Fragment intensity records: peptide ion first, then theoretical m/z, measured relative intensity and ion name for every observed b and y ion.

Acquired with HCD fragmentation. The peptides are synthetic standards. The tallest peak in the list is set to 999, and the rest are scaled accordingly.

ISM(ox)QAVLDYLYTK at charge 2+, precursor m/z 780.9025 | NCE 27
147.113 83 y(1)
201.123 58 b(2)
248.160 238 y(2)
348.159 95 b(3)
411.224 375 y(3)
476.217 142 b(4)
524.308 155 y(4)
547.254 272 b(5)
607.327 27 y(10)(2+)
646.323 187 b(6)
680.844 467 y(11)(2+)
687.371 291 y(5)
724.361 185 y(12)(2+)
759.407 56 b(7)
802.398 456 y(6)
874.434 32 b(8)
915.482 999 y(7)
1014.551 930 y(8)
1037.497 62 b(9)
1085.588 750 y(9)
1150.581 39 b(10)
1213.646 463 y(10)
1313.645 19 b(11)
1360.682 53 y(11)
1414.692 4 b(12)
1447.714 69 y(12)

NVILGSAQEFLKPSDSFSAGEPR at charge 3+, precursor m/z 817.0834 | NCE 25
175.119 23 y(1)
214.119 879 b(2)
272.172 117 y(2)
327.203 801 b(3)
440.287 145 b(4)
458.236 35 y(4)
497.308 28 b(5)
529.273 41 y(5)
575.262 81 y(11)(2+)
584.340 13 b(6)
616.305 45 y(6)
639.310 103 y(12)(2+)
655.377 29 b(7)
695.852 17 y(13)(2+)
763.373 34 y(7)
769.386 40 y(14)(2+)
783.436 31 b(8)
833.907 79 y(15)(2+)
850.405 66 y(8)
897.936 71 y(16)(2+)
933.455 99 y(17)(2+)
965.432 15 y(9)
976.971 151 y(18)(2+)
1005.482 999 y(19)(2+)
1059.547 18 b(10)
1062.024 855 y(20)(2+)
1118.566 719 y(21)(2+)
1149.517 205 y(11)
1172.631 29 b(11)
1277.612 36 y(12)
1537.765 19 y(14)

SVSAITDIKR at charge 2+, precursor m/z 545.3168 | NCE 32
175.119 179 y(1)
187.108 296 b(2)
274.140 73 b(3)
303.214 24 y(2)
316.690 28 y(5)(2+)
345.177 66 b(4)
373.232 80 y(6)(2+)
408.751 53 y(7)(2+)
416.298 101 y(3)
452.267 291 y(8)(2+)
501.801 35 y(9)(2+)
531.325 84 y(4)
632.373 527 y(5)
745.457 311 y(6)
816.494 194 y(7)
903.526 999 y(8)

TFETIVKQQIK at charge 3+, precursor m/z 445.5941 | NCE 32
147.113 439 y(1)
249.123 622 b(2)
260.197 168 y(2)
322.708 48 y(5)(2+)
372.242 214 y(6)(2+)
378.166 201 b(3)
388.255 125 y(3)
428.784 250 y(7)(2+)
479.308 477 y(8)(2+)
516.314 357 y(4)
543.830 451 y(9)(2+)
617.364 352 y(10)(2+)
644.409 907 y(5)
743.477 999 y(6)
856.561 340 y(7)
957.609 268 y(8)

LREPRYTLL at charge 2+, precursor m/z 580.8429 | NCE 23
132.102 82 y(1)
245.186 146 y(2)
270.192 158 b(2)
326.698 125 b(5)(2+)
399.235 800 b(3)
515.296 271 b(8)(2+)
524.301 953 y(8)(2+)
762.451 999 y(6)
891.493 296 y(7)

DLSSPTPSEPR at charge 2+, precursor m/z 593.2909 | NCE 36
175.119 42 y(1)
229.118 348 b(2)
272.172 550 y(2)
293.153 146 y(5)(2+)
316.150 81 b(3)
343.677 24 y(6)(2+)
392.203 73 y(7)(2+)
401.214 20 y(3)
403.182 7 b(4)
488.246 75 y(4)
585.299 744 y(5)
686.347 146 y(6)
783.400 999 y(7)
870.432 234 y(8)
957.464 412 y(9)

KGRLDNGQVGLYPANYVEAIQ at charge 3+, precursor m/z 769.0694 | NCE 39
147.076 999 y(1)
186.124 22 b(2)
260.160 228 y(2)
435.233 66 b(8)(2+)
513.278 47 b(10)(2+)
569.820 191 b(11)(2+)
570.336 176 b(5)
651.352 281 b(12)(2+)
735.397 92 b(14)(2+)
741.400 39 b(7)
792.418 326 b(15)(2+)
869.459 92 b(8)
873.950 119 b(16)(2+)
968.527 64 b(9)
1025.549 64 b(10)
1138.633 141 b(11)
1301.696 195 b(12)

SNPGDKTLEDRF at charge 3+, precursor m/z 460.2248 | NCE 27
166.086 12 y(1)
202.082 174 b(2)
219.111 1 y(3)(2+)
283.632 3 y(4)(2+)
299.135 1 b(3)
322.187 21 y(2)
340.174 5 y(5)(2+)
390.698 2 y(6)(2+)
437.214 39 y(3)
454.745 15 y(7)(2+)
512.259 19 y(8)(2+)
540.770 99 y(9)(2+)
566.257 71 y(4)
589.296 999 y(10)(2+)
646.318 5 y(11)(2+)
679.341 38 y(5)
700.326 1 b(7)
780.389 46 y(6)
908.484 9 y(7)
1023.511 4 y(8)
1080.532 8 y(9)

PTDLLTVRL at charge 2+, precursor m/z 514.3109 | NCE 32
132.102 13 y(1)
199.108 205 b(2)
288.203 45 y(2)
314.135 409 b(3)
387.271 58 y(3)
427.219 149 b(4)
448.764 42 b(8)(2+)
488.319 450 y(4)
540.303 26 b(5)
601.403 547 y(5)
641.350 8 b(6)
714.487 464 y(6)
829.514 971 y(7)
896.520 12 b(8)
930.562 999 y(8)

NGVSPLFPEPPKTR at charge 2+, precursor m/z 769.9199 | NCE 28
172.072 54 b(2)
175.119 134 y(1)
271.140 174 b(3)
358.172 246 b(4)
486.269 90 y(8)(2+)
591.338 488 y(10)(2+)
598.367 245 y(5)
634.854 572 y(11)(2+)
715.377 208 b(7)
824.462 999 y(7)
941.473 53 b(9)
971.531 259 y(8)
1181.668 513 y(10)
1268.700 198 y(11)

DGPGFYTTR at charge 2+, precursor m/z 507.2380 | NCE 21
173.056 19 b(2)
175.119 12 y(1)
270.108 25 b(3)
276.167 25 y(2)
327.130 61 b(4)
344.177 3 y(5)(2+)
377.214 99 y(3)
421.214 999 y(7)(2+)
449.725 103 y(8)(2+)
474.198 134 b(5)
540.278 445 y(4)
637.262 21 b(6)
687.346 149 y(5)
738.309 7 b(7)
744.367 146 y(6)
839.357 2 b(8)
841.420 44 y(7)